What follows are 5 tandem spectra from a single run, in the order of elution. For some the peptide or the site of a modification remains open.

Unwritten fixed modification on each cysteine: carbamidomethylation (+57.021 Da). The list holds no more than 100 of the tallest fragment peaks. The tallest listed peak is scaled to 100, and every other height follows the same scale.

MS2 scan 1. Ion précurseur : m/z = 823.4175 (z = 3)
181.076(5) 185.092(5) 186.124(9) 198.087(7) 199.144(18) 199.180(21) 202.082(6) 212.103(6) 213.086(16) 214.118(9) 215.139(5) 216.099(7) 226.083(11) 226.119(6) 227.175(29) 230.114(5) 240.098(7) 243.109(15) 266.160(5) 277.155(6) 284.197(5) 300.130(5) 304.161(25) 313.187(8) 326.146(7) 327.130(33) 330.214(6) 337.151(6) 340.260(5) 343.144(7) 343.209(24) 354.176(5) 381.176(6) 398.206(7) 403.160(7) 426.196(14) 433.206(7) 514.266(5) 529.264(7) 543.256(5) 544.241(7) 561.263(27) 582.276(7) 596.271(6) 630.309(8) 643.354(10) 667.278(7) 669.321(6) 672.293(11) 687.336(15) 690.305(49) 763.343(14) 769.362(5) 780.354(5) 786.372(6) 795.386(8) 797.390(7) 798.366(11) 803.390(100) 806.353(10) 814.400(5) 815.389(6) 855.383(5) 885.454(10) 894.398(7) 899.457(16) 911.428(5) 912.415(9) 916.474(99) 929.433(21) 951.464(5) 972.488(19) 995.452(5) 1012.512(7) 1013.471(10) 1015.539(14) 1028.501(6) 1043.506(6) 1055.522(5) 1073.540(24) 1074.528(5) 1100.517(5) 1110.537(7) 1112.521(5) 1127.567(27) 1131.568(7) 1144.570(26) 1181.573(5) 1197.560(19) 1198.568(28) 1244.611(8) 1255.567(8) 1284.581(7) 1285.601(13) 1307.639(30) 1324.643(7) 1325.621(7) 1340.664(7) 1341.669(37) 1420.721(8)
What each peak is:
304.161 → y2
433.206 → y3
561.263 → y4
690.305 → y5
803.390 → y6
916.474 → y7
1015.539 → y8
1244.611 → y10
1341.669 → y11
199.144 → b2
313.187 → b3
899.457 → b9
1127.567 → b11
543.256 → y4-H2O
544.241 → y4-NH3
672.293 → y5-H2O
1324.643 → y11-NH3
1110.537 → b11-NH3
1074.528 → b20-NH3++
198.087 → GTG-H2O internal
216.099 → GTG internal
300.130 → NQG internal
327.130 → DPN internal
426.196 → PNN[Deamidated]V internal
Top hit: VVNQGTGKDLDPNN[Deamidated]VIIEQEER (0.60) or VVNQGTGKDLDPN[Deamidated]NVIIEQEER (0.35)
Positional isomers that this scan does not fully resolve.
From protein: Zinc finger CCHC domain-containing protein 17 (ZCCHC17, Q9NP64)

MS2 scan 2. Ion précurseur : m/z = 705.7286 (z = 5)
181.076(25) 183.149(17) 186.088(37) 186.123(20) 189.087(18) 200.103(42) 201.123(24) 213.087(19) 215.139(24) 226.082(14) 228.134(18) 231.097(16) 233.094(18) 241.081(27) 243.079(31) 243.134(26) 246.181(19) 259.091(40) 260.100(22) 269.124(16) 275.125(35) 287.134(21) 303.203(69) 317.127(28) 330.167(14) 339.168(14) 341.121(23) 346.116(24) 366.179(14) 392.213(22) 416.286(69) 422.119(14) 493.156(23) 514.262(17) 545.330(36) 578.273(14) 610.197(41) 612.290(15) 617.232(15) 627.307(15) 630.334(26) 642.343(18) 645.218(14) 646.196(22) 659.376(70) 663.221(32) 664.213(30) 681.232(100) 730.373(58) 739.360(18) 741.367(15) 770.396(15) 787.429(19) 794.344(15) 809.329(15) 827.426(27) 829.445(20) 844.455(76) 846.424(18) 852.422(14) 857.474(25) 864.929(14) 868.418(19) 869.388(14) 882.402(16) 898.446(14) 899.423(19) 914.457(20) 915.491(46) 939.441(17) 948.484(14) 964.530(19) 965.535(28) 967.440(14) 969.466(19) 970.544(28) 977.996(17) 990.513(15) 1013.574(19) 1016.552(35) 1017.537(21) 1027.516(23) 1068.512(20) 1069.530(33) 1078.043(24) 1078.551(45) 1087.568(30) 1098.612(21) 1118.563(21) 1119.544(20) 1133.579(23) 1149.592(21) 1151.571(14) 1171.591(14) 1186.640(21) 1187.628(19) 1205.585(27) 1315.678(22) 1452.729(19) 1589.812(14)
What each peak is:
246.181 → y2
303.203 → y3
416.286 → y4
545.330 → y5
659.376 → y6
787.429 → y7
844.455 → y8
915.491 → y9
1016.552 → y10
1087.568 → y11
1186.640 → y12
1315.678 → y13
1452.729 → y14
1589.812 → y15
977.996 → y18++
189.087 → b2
610.197 → b5
681.232 → b6
642.343 → y6-NH3
770.396 → y7-NH3
827.426 → y8-NH3
969.466 → y18-NH3++
617.232 → b6-CH4SO
663.221 → b6-H2O
664.213 → b6-NH3
317.127 → NAM internal
346.116 → CNA internal
366.179 → EVH internal
422.119 → M[Oxidation]CN internal
493.156 → M[Oxidation]CNA internal
Top hit: TSM[Oxidation]CNAMEDMGLVIEVHHHEVATAGQNEIGVK picked at isotope +1 (0.99)

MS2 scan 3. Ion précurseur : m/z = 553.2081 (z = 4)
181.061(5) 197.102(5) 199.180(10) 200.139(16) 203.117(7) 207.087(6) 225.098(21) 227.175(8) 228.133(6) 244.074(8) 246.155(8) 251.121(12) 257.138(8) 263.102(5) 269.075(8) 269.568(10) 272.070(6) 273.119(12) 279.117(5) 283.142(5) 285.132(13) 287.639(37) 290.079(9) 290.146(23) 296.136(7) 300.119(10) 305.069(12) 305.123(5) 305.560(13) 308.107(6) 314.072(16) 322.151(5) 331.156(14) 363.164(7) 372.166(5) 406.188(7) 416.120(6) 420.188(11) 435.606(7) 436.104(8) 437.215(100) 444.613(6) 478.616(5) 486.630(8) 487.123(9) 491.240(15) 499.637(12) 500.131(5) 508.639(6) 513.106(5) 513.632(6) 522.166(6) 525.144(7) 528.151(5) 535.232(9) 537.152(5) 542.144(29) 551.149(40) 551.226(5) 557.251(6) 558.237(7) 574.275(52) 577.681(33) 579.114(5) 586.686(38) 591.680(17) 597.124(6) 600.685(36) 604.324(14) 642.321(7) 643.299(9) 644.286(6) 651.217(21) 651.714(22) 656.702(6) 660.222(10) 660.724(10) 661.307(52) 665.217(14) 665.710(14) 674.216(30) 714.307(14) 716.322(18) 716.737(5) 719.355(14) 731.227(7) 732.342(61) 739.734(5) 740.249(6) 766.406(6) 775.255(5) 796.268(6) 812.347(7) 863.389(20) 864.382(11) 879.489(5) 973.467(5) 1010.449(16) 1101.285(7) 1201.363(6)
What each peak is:
290.146 → y2
437.215 → y3
574.275 → y4
287.639 → y4++
661.307 → y5
331.156 → y5++
732.342 → y6
863.389 → y7
1010.449 → y8
290.079 → b2
1101.285 → b10
273.119 → y2-NH3
420.188 → y3-NH3
557.251 → y4-NH3
643.299 → y5-H2O
644.286 → y5-NH3
322.151 → y5-H2O++
272.070 → b2-H2O
228.133 → AGV internal
296.136 → ASH internal
372.166 → SHF internal
Top hit: ECPSDECGAGVFMASHFDR with a calcium ion in place of two protons (+37.947 Da); the site is not settled (0.90)
From protein: Ubiquitin-ribosomal protein eS31 fusion protein (RPS27A, P62979)

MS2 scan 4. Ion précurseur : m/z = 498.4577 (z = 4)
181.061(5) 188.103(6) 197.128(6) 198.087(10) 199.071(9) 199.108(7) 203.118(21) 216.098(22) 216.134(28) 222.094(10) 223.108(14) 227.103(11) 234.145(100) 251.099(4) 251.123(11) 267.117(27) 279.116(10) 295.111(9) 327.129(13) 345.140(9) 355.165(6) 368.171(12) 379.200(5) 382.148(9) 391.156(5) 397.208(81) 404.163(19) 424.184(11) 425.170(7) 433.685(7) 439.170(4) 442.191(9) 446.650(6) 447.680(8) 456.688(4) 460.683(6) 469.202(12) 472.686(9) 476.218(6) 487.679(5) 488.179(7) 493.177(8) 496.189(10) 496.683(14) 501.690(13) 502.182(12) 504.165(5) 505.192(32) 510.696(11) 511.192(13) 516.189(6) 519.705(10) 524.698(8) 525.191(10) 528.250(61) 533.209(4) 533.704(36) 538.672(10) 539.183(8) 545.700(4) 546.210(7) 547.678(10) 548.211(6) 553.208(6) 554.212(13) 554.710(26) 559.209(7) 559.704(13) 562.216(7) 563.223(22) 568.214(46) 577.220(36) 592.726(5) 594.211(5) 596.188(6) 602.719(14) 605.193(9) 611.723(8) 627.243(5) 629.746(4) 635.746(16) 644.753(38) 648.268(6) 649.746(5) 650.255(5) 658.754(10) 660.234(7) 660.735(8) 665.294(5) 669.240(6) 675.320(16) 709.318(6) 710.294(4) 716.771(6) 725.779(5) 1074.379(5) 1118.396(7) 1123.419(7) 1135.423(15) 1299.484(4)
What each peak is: -
Top hit: none found

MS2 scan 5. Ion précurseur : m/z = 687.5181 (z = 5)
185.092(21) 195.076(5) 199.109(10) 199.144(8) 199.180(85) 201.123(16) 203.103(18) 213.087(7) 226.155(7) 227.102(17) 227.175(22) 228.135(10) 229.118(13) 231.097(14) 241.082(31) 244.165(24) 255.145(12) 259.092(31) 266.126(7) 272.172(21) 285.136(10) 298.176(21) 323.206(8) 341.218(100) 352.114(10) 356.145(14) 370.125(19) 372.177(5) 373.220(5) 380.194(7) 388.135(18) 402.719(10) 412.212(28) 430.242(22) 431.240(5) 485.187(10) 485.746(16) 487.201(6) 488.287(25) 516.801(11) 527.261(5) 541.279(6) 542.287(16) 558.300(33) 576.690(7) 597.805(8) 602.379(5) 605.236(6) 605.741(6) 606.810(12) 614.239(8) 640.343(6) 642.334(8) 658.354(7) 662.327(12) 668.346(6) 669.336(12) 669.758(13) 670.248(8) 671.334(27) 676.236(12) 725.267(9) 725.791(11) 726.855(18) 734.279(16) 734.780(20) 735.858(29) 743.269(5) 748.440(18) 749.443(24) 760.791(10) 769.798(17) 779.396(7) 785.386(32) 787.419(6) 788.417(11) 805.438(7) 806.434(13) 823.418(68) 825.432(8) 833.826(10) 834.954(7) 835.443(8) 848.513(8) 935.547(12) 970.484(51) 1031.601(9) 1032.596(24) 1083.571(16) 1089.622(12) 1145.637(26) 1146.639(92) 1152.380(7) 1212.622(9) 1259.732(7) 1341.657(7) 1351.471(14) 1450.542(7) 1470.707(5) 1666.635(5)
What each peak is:
272.172 → y2
373.220 → y3
430.242 → y4
558.300 → y5
823.418 → y7
412.212 → y7++
970.484 → y8
485.746 → y8++
1083.571 → y9
1212.622 → y10
606.810 → y10++
1341.657 → y11
1470.707 → y12
735.858 → y12++
785.386 → y13++
203.103 → b2
542.287 → b5
671.334 → b6
255.145 → y2-NH3
541.279 → y5-NH3
668.346 → y6-H2O
669.336 → y6-NH3
597.805 → y10-H2O++
662.327 → y11-H2O++
726.855 → y12-H2O++
185.092 → b2-H2O
298.176 → b3-H2O
228.135 → AGV internal
356.145 → PEE internal
370.125 → EEE-H2O internal
372.177 → EEL internal
388.135 → EEE internal
487.201 → VEEE internal
527.261 → ELFH internal
Top hit: TTIPEEEEEEEEAAGVVVEEELFHQQGTPR + a sodium ion in place of a proton (+21.982 Da) (site open) (0.90)
From protein: Lamin-B1 (LMNB1, P20700)

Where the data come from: Protease used: trypsin. Fragmentation was carried out by HCD, with Q Exactive as the instrument.